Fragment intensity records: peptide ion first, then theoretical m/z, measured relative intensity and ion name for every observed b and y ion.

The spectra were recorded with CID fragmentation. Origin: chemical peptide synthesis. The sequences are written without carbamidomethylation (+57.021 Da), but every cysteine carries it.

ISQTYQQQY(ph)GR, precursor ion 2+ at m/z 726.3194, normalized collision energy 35
232.140	130	y2+
329.182	70	b3+
430.230	230	b4+
475.170	509	y3+
511.708	50	y7++
562.232	70	y8++
593.293	350	b5+
603.229	410	y4+
626.261	659	y9++
669.777	629	y10++
731.287	20	y5+
849.410	190	b7+
859.346	240	y6+
977.469	180	b8+
1022.409	999	y7+
1123.457	879	y8+
1220.498	150	b9+
1251.515	10	y9+
1277.520	40	b10+
1338.547	20	y10+

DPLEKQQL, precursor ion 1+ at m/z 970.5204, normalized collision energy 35
326.171	20	b3+
455.214	150	b4+
516.314	80	y4+
583.309	80	b5+
645.357	90	y5+
711.367	210	b6+
758.441	60	y6+
839.426	220	b7+
855.493	999	y7+

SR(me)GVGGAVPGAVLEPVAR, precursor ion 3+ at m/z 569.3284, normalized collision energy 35
342.706	20	y6++
349.701	40	b8++
392.240	20	y7++
398.227	20	b9++
426.738	10	b10++
442.277	300	y4+
462.257	160	b11++
504.795	999	y10++
511.791	539	b12++
554.330	70	y11++
599.326	30	b7+
632.854	250	b14++
684.404	230	y6+
698.394	450	b8+
730.915	10	b16++
766.433	30	b17++
783.472	70	y7+
911.531	20	y9+
923.506	20	b11+
1008.584	50	y10+
1022.574	20	b12+

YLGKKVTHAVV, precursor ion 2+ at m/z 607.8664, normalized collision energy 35
277.155	44	b2+
462.271	15	b4+
464.274	59	b8++
469.793	73	y9++
499.793	294	b9++
526.298	73	y5+
549.327	999	b10++
590.366	250	b5+
689.434	59	b6+
753.462	44	y7+
927.541	29	b8+
938.578	59	y9+
998.578	15	b9+

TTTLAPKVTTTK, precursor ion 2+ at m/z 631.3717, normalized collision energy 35
203.103	20	b2+
248.160	20	y2+
304.150	20	b3+
339.213	20	y6++
349.208	20	y3+
357.213	20	b7++
387.740	50	y7++
417.234	30	b4+
423.258	70	y8++
450.256	50	y4+
479.800	70	y9++
488.271	40	b5+
530.324	609	y10++
549.324	50	y5+
580.848	90	y11++
677.419	20	y6+
774.472	999	y7+
812.488	40	b8+
845.509	509	y8+
913.535	20	b9+
958.593	160	y9+
1014.583	20	b10+
1059.641	200	y10+
1115.631	30	b11+

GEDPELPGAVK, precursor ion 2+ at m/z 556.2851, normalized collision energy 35
187.071	90	b2+
246.181	30	y2+
302.098	240	b3+
374.240	20	y4+
399.151	30	b4+
405.740	999	y8++
463.253	919	y9++
471.293	549	y5+
527.774	50	y10++
528.194	130	b5+
584.377	110	y6+
641.278	440	b6+
713.419	60	y7+
738.330	20	b7+
810.472	659	y8+
866.389	60	b9+
925.499	260	y9+
965.457	90	b10+

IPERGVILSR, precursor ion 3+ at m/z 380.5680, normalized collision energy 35
244.663	10	y4++
262.151	10	y2+
326.692	40	b6++
375.235	20	y3+
465.280	110	y8++
488.319	20	y4+
513.806	999	y9++
652.378	20	b6+

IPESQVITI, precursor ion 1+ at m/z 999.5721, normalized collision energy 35
340.187	40	b3+
427.219	30	b4+
555.277	190	b5+
573.361	20	y5+
654.346	999	b6+
660.393	20	y6+
767.430	949	b7+
868.477	450	b8+
886.488	190	y8+

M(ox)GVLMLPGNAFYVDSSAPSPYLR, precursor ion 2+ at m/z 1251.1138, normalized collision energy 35
417.217	10	b4+
548.257	133	b5+
635.351	31	y5+
661.341	265	b6+
732.404	418	y6+
758.394	20	b7+
786.888	10	y14++
803.441	133	y7+
815.415	20	b8+
872.420	20	y16++
890.473	51	y8+
920.947	122	y17++
929.458	31	b9+
977.505	285	y9+
1000.495	51	b10+
1043.009	20	y19++
1092.532	245	y10+
1099.551	51	y20++
1147.564	61	b11+
1149.085	61	y21++
1177.596	31	y22++
1191.600	122	y11+
1310.627	61	b12+
1354.664	163	y12+
1409.696	102	b13+
1501.732	122	y13+
1524.723	71	b14+
1572.769	82	y14+
1611.755	20	b15+
1686.812	41	y15+
1698.787	31	b16+
1743.834	41	y16+
1769.824	112	b17+
1840.886	999	y17+
1866.876	10	b18+
1953.908	143	b19+

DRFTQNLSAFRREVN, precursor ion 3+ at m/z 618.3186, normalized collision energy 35
272.135	167	b2+
438.222	167	b7++
520.251	167	b4+
603.323	500	y10++
648.310	333	b5+
667.352	167	y11++
668.841	167	b11++
717.876	666	y12++
746.892	167	b12++
762.353	832	b6+
791.410	999	y13++
875.437	333	b7+
962.469	167	b8+

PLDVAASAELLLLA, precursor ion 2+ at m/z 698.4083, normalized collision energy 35
316.223	10	y3+
496.277	20	b5+
542.391	20	y5+
567.314	90	b6+
654.346	999	b7+
671.434	40	y6+
742.471	20	y7+
829.503	20	y8+
854.425	20	b9+
967.509	20	b10+
1080.594	50	b11+
1193.678	100	b12+

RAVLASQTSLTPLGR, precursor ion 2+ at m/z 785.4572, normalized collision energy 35
440.298	111	b4+
442.277	259	y4+
511.335	111	b5+
543.325	185	y5+
564.822	111	b11++
565.812	37	y11++
598.367	74	b6+
613.349	74	b12++
656.409	111	y6+
671.888	74	y13++
698.401	37	b14++
726.426	111	b7+
743.441	148	y7+
827.473	148	b8+
844.489	185	y8+
914.505	148	b9+
972.547	111	y9+
1027.589	296	b10+
1059.579	296	y10+
1128.637	999	b11+
1130.616	259	y11+
1243.700	185	y12+
1338.774	111	b13+
1342.769	222	y13+
1395.795	296	b14+
1413.806	407	y14+

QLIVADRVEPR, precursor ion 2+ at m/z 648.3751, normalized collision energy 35
242.150	20	b2+
272.172	679	y2+
328.696	110	y5++
355.234	40	b3+
386.209	10	y6++
401.214	10	y3+
500.283	60	y4+
512.793	20	b9++
525.340	10	b5+
527.804	20	y9++
584.346	30	y10++
640.366	420	b6+
656.384	150	y5+
796.468	20	b7+
895.536	30	b8+
1024.579	999	b9+
1121.631	20	b10+

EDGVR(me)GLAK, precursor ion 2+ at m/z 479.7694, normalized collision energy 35
147.113	40	y1+
218.150	40	y2+
357.735	999	y7++
388.255	30	y4+
406.717	10	b8++
415.248	160	y8++
558.372	20	y5+
571.283	20	b5+
714.462	30	y7+
741.389	70	b7+
812.426	200	b8+